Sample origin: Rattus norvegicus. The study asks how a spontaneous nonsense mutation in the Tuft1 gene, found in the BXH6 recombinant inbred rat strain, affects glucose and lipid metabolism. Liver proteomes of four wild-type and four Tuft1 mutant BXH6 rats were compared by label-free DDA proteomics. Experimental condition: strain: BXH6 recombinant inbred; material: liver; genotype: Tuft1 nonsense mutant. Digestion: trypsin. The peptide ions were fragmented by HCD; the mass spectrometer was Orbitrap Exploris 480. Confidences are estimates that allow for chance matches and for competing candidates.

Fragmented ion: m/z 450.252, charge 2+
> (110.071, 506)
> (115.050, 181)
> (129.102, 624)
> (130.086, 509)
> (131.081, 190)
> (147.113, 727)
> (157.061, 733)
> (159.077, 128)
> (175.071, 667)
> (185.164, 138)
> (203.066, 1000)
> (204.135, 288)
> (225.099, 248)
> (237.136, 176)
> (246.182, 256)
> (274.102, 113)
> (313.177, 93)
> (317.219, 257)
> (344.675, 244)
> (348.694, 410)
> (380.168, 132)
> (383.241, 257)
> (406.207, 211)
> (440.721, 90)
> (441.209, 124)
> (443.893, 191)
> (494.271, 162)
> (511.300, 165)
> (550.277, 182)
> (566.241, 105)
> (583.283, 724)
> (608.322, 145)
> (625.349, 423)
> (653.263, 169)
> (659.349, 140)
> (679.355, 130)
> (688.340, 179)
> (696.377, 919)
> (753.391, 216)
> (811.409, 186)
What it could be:
- KGPQDGVAK: unlikely
Peak identities:
> (110.071, 506) [unknown]
> (115.050, 181) [unknown]
> (129.102, 624) [y1-H2O]
> (130.086, 509) [y1-NH3]
> (131.081, 190) [unknown]
> (147.113, 727) [y1]
> (157.061, 733) [unknown]
> (159.077, 128) [unknown]
> (175.071, 667) [unknown]
> (185.164, 138) [unknown]
> (203.066, 1000) [unknown]
> (204.135, 288) [unknown]
> (225.099, 248) [unknown]
> (237.136, 176) [unknown]
> (246.182, 256) [unknown]
> (274.102, 113) [unknown]
> (313.177, 93) [unknown]
> (317.219, 257) [y3]
> (344.675, 244) [unknown]
> (348.694, 410) [y7-H2O++]
> (380.168, 132) [unknown]
> (383.241, 257) [unknown]
> (406.207, 211) [unknown]
> (440.721, 90) [unknown]
> (441.209, 124) [unknown]
> (443.893, 191) [unknown]
> (494.271, 162) [unknown]
> (511.300, 165) [unknown]
> (550.277, 182) [unknown]
> (566.241, 105) [unknown]
> (583.283, 724) [b6]
> (608.322, 145) [unknown]
> (625.349, 423) [unknown]
> (653.263, 169) [unknown]
> (659.349, 140) [unknown]
> (679.355, 130) [unknown]
> (688.340, 179) [unknown]
> (696.377, 919) [y7-H2O]
> (753.391, 216) [b8]
> (811.409, 186) [unknown]